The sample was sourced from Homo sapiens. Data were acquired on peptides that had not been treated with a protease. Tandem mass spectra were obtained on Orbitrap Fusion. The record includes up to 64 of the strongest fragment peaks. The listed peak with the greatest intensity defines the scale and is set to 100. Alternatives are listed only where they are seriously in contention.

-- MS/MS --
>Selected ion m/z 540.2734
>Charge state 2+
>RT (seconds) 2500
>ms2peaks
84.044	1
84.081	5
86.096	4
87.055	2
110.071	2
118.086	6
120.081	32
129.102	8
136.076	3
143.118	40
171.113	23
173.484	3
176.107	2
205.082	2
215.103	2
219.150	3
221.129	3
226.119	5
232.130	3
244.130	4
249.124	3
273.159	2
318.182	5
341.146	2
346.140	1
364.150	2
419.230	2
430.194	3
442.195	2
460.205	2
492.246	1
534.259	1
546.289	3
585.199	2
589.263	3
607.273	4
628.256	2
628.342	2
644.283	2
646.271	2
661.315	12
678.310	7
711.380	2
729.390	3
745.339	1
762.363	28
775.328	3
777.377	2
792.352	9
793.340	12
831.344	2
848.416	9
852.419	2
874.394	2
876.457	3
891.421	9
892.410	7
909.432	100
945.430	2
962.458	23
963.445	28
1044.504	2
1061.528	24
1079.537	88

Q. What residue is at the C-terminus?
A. V, that is, valine.

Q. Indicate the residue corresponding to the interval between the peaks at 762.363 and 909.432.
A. Spacing 147.069 -> phenylalanine (F), residue mass 147.068.

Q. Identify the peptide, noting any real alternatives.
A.
1. AVFTDKDANV - 0.99

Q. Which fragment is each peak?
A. 118.086 [y1 +V]; 232.130 [y2 +N]; 546.289 [y5 +KDA]; 661.315 [y6 +D]; 762.363 [y7 +T]; 909.432 [y8 +F]; 171.113 [b2 +AV]; 318.182 [b3 +F]; 419.230 [b4 +T]; 534.259 [b5 +D]; 777.377 [b7 +KD]; 848.416 [b8 +A]; 962.458 [b9 +N]; 215.103 [y2-NH3]; 644.283 [y6-NH3]; 745.339 [y7-NH3]; 891.421 [y8-H2O]; 892.410 [y8-NH3]; 945.430 [b9-NH3]; 143.118 [a2]; 1079.537 [parent]; 221.129 [int FT-CO]; 244.130 [int DK]; 249.124 [int FT]; 346.140 [int FTD-H2O]; 364.150 [int FTD]; 430.194 [int DKDA]; 460.205 [int TDKD]; 492.246 [int FTDK]; 84.081 [immonium K-NH3]; 87.055 [immonium N]; 120.081 [immonium F]

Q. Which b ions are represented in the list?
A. b2, b3, b4, b5, b7, b8 and b9.

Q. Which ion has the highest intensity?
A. The peak at m/z 909.432 is y8: the last 8 residues (FTDKDANV), charge 1+.

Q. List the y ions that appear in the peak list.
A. y1, y2, y5, y6, y7 and y8.

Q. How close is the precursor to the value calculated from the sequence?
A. The mass error is +2.6 ppm, as the calculated m/z is 540.2720.